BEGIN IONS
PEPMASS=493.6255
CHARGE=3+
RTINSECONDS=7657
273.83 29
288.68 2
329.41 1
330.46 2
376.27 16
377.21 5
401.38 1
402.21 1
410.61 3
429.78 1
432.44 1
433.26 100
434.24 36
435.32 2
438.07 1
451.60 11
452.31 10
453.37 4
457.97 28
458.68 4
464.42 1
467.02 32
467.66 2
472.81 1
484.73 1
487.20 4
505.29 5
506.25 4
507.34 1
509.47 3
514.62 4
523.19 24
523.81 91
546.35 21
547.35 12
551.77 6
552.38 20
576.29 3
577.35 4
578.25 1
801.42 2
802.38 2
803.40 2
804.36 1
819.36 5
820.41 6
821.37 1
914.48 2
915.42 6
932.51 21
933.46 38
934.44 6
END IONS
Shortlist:
#1 [TMT6plex]-M[Oxidation]VTDGAILGK[TMT6plex]: secure
Modified residues: a TMT 6/10/11-plex tag on the N-terminus, oxidation on M1 and a TMT 6/10/11-plex tag on K10
Precursor error: -2.2 ppm
Explained intensity: 69%
Backbone bonds with an ion: 6 of 9
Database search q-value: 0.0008
Taxon: Homo sapiens
Measured neutral mass: 1477.855 Da
Fragment assignments: y(2)+ at 433.26, b(8)++ at 523.81, b(7)+ at 933.46, y(2)+ isotope at 434.24, b(7)++ at 467.02, y(3)++ at 273.83, y(3)+ at 546.35, y(1)+ at 376.27, y(7)++ at 451.60, b(6)+ at 820.41, y(9)++ at 551.77, b(7)+ isotope at 934.44, b(1)+ at 377.21, b(3)+ at 577.35, b(6)++ at 410.61, b(6)-H2O+ at 802.38, b(6)+ isotope at 821.37, b(3)+ isotope at 578.25

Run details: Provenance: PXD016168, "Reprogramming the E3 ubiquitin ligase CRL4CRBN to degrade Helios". Sample from Homo sapiens. The sample: run type: fraction series; strain: Jurkat; material: cells; health: T-cell acute lymphoblastic leukemia cell line; time: 4 hours; tmt channels: vehicle (DMSO) x3, ALV1 1 µM, ALV2 1 µM; fraction: 5. The digest was prepared with trypsin. Instrument = Orbitrap Fusion Lumos; fragmentation = CID. Fragments were measured at unit resolution, so match them within 0.5 m/z.